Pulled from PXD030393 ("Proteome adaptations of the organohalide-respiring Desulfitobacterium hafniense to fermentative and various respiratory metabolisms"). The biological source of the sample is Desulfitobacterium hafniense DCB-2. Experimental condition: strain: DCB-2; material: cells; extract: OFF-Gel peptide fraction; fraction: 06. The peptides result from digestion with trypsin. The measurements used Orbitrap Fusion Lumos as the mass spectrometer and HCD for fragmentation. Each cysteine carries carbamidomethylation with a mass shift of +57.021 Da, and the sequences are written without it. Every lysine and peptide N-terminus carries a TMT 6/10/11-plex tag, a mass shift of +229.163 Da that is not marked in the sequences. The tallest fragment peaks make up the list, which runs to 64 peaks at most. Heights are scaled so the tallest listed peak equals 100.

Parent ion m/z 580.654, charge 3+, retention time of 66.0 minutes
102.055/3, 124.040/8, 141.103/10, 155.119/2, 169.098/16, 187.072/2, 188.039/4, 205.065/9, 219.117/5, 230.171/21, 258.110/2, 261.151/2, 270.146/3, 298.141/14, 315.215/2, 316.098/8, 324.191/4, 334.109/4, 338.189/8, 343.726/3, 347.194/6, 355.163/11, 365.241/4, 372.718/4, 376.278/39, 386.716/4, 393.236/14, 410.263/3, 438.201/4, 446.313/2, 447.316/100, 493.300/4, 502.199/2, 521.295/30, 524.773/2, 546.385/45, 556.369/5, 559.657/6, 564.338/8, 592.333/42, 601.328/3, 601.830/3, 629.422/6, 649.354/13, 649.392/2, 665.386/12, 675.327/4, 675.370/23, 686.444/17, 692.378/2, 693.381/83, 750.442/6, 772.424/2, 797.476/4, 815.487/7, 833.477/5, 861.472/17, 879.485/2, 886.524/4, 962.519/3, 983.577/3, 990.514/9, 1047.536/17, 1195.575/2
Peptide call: YQATPAEGM[Oxidation]VAK
Posterior probability: 0.99
Chemical formula: C71[13C]8H128N16[15N]2O23S
Bond coverage: 10 of 11
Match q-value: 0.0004
Protein match: Phosphoribosylformylglycinamidine synthase (Dhaf_1471, B8FNZ8)
Residues: 709-720
Organism: Desulfitobacterium hafniense
Observed mass: 1738.940 Da
Order not fixed by the main ion series: P5-A6
Annotated peaks: 102.055 -> immonium E | 141.103 -> PA-28 internal | 169.098 -> PA internal | 187.072 -> EG internal | 205.065 -> GM[Oxidation] internal | 230.171 -> intact tag | 258.110 -> AEG internal | 270.146 -> ATP internal | 298.141 -> PAE internal | 316.098 -> EGM[Oxidation]-18 internal | 334.109 -> EGM[Oxidation] internal | 355.163 -> PAEG internal | 365.241 -> a1 | 376.278 -> y1 | 393.236 -> b1 | 447.316 -> y2 | 493.300 -> a2 | 502.199 -> PAEGM[Oxidation] internal | 521.295 -> b2 | 546.385 -> y3 | 564.338 -> a3 | 592.333 -> b3 | 601.328 -> y10-18^2 | 601.830 -> y10-18^2 M+1 | 629.422 -> y4-64 | 665.386 -> a4 | 675.370 -> b4-18 | 686.444 -> y5-64 | 693.381 -> b4 | 750.442 -> y5 | 772.424 -> b5-18 | 815.487 -> y6-64 | 833.477 -> a6 | 861.472 -> b6 | 879.485 -> y6 | 886.524 -> y7-64 | 962.519 -> a7 | 983.577 -> y8-64 | 990.514 -> b7 | 1047.536 -> b8